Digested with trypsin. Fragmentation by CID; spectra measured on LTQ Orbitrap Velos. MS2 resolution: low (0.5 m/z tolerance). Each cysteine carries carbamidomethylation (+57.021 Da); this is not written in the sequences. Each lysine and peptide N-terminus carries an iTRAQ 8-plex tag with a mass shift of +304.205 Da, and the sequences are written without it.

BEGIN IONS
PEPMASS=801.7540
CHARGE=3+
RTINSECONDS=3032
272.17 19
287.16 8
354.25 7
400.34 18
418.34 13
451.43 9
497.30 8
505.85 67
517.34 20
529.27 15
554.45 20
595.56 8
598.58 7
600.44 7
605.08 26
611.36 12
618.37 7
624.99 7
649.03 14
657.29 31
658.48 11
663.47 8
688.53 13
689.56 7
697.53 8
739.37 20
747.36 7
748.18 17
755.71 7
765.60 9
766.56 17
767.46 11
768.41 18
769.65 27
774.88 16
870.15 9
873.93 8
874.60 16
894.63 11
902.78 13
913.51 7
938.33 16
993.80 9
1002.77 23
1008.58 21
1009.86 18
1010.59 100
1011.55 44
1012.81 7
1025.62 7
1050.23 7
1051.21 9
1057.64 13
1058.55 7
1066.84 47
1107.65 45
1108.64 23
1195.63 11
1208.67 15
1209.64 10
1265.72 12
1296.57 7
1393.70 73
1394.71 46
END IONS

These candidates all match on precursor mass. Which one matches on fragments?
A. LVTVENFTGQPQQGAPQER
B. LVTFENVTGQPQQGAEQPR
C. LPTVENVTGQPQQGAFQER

Answer: B (LVTFENVTGQPQQGAEQPR).

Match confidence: near certain, 99%
Peak annotations:
272.17  y2+
400.34  y3+
418.34  b1+
505.85  y9++
517.34  b2+
529.27  y4+
554.45  b7++
598.58  y11++
618.37  b3+
649.03  y12++
657.29  y6+
658.48  y6+ isotope
688.53  b10-H2O++
697.53  b10++
755.71  y14++
765.60  b4+
768.41  y7-NH3+
873.93  b13++
894.63  b5+
902.78  b14++
913.51  y8+
938.33  b15++
993.80  y18++ or b16-H2O++
1002.77  b16++
1008.58  b6+
1010.59  y9+
1011.55  y9+ isotope
1057.64  b17-H2O++
1066.84  b17++
1107.65  b7+
1108.64  b7+ isotope
1195.63  y11+
1208.67  b8+
1209.64  b8+ isotope
1265.72  b9+
1296.57  y12+
1393.70  b10+
1394.71  b10+ isotope